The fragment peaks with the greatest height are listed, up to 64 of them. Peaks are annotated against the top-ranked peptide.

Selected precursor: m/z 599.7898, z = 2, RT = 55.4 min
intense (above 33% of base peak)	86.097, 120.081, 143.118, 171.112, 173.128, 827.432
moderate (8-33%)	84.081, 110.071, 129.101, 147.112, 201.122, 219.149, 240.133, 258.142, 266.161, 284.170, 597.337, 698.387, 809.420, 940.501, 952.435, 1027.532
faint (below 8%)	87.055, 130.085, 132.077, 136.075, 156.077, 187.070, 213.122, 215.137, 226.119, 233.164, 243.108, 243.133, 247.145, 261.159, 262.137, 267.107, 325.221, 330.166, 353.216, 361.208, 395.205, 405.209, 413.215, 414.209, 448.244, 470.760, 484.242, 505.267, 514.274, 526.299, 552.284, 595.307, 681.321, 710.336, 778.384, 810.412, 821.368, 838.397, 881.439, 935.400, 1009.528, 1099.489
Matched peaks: y1 +K = 147.112, y2 +D = 262.137, y3 +V = 361.208, y4 +S = 448.244, y5 +F = 595.307, y6 +D = 710.336, y7 +Q = 838.397, y8 +N = 952.435, y9 +F = 1099.489, b2 +VF = 247.145, y1-H2O = 129.101, y1-NH3 = 130.085, y7-NH3 = 821.368, y8-NH3 = 935.400, a2 = 219.149, imm. K-NH3 = 84.081, imm. N = 87.055, imm. F = 120.081
Peptide: VFNQDFSVDK (0.99)
Modifications: none
Elemental formula: C54H79N13O18
Protein's organism: Saccharomyces cerevisiae

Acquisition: Biological source: Saccharomyces cerevisiae. Benchmark study testing how statistical analysis affects the detection of differentially abundant proteins in label-free LC-MS/MS. Four samples with a constant yeast tryptic digest background were spiked with six proteins at different known amounts, and each sample was analysed in three acquisitions. This project holds the OpenMS analysis exported to mzTab. Sample conditions: strain: S288c (ATCC 204508); material: tryptic digest of whole cells with spiked-in protein digests; spike-in mixture: sample 1. enzyme=trypsin. The spectra come from Q Exactive, and fragmentation was by HCD.